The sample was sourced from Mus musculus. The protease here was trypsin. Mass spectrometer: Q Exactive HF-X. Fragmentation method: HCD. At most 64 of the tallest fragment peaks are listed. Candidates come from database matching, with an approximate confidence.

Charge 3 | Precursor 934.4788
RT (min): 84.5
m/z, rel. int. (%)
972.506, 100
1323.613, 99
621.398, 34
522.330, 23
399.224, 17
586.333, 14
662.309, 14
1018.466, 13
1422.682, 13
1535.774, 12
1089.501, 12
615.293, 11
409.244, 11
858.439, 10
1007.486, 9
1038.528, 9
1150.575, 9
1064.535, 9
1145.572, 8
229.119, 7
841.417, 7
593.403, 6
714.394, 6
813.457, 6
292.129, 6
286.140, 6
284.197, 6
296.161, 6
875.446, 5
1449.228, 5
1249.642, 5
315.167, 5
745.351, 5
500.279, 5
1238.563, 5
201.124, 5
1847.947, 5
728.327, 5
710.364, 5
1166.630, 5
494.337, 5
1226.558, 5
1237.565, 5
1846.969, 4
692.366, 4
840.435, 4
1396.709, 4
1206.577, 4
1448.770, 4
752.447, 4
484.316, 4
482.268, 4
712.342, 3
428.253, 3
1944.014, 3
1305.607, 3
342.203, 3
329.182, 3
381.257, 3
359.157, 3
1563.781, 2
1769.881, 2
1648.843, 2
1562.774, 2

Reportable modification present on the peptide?
No.

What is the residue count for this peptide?
27 residues long.

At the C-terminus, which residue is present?
R, that is, arginine.

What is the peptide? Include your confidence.
* GIIDLTNMPPTILVPHAGGTSTPPMDR - confident

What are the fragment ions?
y19++ (972.51), y13 (1323.61), int PPTILV (621.40), int PPTIL (522.33), b4 (399.22), y13++ (662.31), y10 (1018.47), y14 (1422.68), y15 (1535.77), y11 (1089.50), y5 (615.29), int PPTI (409.24), b8 (858.44), y22++ (1145.57), int ID (229.12), b8-NH3 (841.42), int STP (286.14), b3 (284.20), int PPT (296.16), y17++ (875.45), b12-NH3 (1249.64), int ID-CO (201.12), y12 (1226.56), y18 (1846.97), b8-H2O (840.44), y19 (1944.01), y13-H2O (1305.61), int IID (342.20), int LTN (329.18), y16 (1648.84)

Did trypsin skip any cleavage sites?
It has none.

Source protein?
Nuclear receptor corepressor 1 (Ncor1, Q60974), residues 1657 to 1683.

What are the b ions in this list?
b3, b4 and b8.

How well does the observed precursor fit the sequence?
Taking 934.4823 as the calculated m/z, the error equals -3.8 ppm.